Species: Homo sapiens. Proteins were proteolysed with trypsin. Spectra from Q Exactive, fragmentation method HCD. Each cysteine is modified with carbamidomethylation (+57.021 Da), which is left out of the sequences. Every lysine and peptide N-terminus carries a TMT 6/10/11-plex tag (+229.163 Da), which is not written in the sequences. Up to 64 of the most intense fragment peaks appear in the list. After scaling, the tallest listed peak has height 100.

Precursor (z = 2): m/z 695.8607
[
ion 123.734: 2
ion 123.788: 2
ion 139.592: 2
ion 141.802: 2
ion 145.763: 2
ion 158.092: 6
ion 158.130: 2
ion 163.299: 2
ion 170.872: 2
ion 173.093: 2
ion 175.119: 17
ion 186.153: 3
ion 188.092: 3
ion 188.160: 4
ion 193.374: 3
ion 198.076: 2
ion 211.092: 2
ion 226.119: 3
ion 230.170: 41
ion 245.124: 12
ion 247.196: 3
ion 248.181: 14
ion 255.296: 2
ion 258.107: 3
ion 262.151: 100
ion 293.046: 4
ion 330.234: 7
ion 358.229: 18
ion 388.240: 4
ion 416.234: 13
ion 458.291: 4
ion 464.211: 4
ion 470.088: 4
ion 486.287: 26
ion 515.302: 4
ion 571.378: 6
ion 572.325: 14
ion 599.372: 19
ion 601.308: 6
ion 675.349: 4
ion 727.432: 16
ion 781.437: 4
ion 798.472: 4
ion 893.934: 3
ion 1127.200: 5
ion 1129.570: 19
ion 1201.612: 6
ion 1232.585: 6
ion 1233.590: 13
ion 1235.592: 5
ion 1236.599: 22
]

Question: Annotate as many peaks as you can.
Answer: 175.119 [y1 +R] | 262.151 [y2 +S] | 464.211 [y4 +SD] | 358.229 [b1 +Q] | 486.287 [b2 +Q] | 599.372 [b3 +L] | 727.432 [b4 +Q] | 798.472 [b5 +A] | 1129.570 [b8 +ESD] | 158.092 [y1-NH3] | 245.124 [y2-NH3] | 781.437 [b5-NH3] | 330.234 [a1] | 458.291 [a2] | 571.378 [a3] | 230.170 [whole tag]

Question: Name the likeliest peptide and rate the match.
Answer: QQLQAESDSR (very high)

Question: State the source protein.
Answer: Ras-related protein Rab-44 (RAB44, Q7Z6P3), residues 239 to 248.

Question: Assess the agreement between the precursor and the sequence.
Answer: The expected m/z is 695.8598, making the error +1.2 ppm.

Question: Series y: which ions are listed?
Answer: y1, y2 and y4.